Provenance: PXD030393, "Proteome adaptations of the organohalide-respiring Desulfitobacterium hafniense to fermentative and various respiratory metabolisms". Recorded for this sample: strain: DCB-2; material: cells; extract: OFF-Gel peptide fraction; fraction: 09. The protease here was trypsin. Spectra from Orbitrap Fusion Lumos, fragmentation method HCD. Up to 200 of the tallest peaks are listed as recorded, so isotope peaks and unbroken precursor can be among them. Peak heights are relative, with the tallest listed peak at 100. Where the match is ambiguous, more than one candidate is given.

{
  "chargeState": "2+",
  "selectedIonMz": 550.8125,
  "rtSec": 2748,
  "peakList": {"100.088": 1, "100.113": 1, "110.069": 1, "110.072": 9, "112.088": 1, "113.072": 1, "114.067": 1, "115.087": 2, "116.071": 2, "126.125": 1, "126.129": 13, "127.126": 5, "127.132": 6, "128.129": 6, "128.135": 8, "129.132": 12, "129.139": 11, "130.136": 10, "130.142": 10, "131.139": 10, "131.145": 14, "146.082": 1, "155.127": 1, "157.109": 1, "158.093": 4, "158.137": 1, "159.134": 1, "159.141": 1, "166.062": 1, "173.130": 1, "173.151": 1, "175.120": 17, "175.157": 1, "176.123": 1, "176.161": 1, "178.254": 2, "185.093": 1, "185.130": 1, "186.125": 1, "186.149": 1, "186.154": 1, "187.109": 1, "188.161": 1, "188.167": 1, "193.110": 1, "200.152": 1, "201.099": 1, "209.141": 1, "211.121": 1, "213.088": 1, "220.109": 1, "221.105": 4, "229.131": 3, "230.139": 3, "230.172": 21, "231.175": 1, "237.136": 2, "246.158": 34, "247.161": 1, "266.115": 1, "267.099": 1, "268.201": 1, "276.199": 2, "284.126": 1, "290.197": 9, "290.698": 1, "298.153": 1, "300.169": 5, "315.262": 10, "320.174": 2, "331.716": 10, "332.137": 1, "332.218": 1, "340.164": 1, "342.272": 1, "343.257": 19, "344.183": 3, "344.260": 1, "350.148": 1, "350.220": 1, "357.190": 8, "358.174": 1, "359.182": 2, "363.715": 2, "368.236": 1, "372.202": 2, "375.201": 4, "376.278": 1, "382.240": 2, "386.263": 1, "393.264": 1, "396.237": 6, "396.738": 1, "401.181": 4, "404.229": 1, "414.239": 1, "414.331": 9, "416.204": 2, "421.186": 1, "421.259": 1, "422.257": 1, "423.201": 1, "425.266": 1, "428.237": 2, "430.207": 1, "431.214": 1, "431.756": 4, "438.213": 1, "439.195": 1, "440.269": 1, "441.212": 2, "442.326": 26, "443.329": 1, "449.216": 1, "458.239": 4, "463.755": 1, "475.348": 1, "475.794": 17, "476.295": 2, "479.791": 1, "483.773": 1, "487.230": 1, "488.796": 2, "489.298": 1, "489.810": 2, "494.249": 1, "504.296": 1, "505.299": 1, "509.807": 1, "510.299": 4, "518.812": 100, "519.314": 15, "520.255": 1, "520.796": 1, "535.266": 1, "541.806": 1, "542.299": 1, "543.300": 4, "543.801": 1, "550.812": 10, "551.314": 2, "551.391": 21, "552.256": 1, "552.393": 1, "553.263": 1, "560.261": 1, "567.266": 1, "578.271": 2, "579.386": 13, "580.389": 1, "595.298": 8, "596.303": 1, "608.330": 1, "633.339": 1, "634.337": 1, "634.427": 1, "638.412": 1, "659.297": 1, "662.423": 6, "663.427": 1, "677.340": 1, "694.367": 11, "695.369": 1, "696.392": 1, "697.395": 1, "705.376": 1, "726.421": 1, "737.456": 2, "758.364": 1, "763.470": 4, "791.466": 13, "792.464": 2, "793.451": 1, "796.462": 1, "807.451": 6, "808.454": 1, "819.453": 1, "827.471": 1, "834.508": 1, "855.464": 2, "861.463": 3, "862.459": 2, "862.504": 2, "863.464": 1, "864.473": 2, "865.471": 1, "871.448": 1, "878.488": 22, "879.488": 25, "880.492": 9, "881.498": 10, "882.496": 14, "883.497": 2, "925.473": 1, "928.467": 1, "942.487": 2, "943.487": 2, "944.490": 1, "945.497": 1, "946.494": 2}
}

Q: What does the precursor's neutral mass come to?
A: Taking the proton mass 1.00728 off the m/z and then multiplying by 2 gives 1099.610 Da.

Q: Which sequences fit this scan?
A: {"[TMT6plex]-LVHM[Oxidation]EAR": 0.99}

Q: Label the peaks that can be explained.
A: 110.072 H immonium; 112.088 R-NH3 immonium; 126.125 reporter ion; 126.129 reporter ion; 127.126 reporter ion; 127.132 reporter ion; 128.129 reporter ion; 128.135 reporter ion; 129.132 reporter ion; 129.139 reporter ion; 130.136 reporter ion; 130.142 reporter ion; 131.139 reporter ion; 131.145 reporter ion; 157.109 y1-H2O; 158.093 y1-NH3; 175.120 y1; 176.123 y1 isotope; 229.131 y2-NH3; 230.172 whole tag; 231.175 whole tag isotope; 246.158 y2; 247.161 y2 isotope; 315.262 a1; 343.257 b1; 344.260 b1 isotope; 357.190 y3-H2O; 358.174 y3-NH3; 363.715 b4 2+; 375.201 y3; 414.331 a2; 428.237 b5 2+; 442.326 b2; 443.329 b2 isotope; 458.239 y4-CH4SO; 463.755 b6 2+; 518.812 p-CH4SO 2+; 519.314 p-CH4SO 2+ isotope; 541.806 p-H2O 2+; 542.299 p-NH3 2+; 550.812 p 2+; 551.314 p 2+ isotope; 579.386 b3; 580.389 b3 isotope; 595.298 y5-CH4SO; 596.303 y5-CH4SO isotope; 659.297 y5; 662.423 b4-CH4SO; 663.427 b4-CH4SO isotope; 694.367 y6-CH4SO; 695.369 y6-CH4SO isotope; 726.421 b4; 758.364 y6; 791.466 b5-CH4SO; 792.464 b5-CH4SO isotope; 827.471 a5; 855.464 b5; 862.504 b6-CH4SO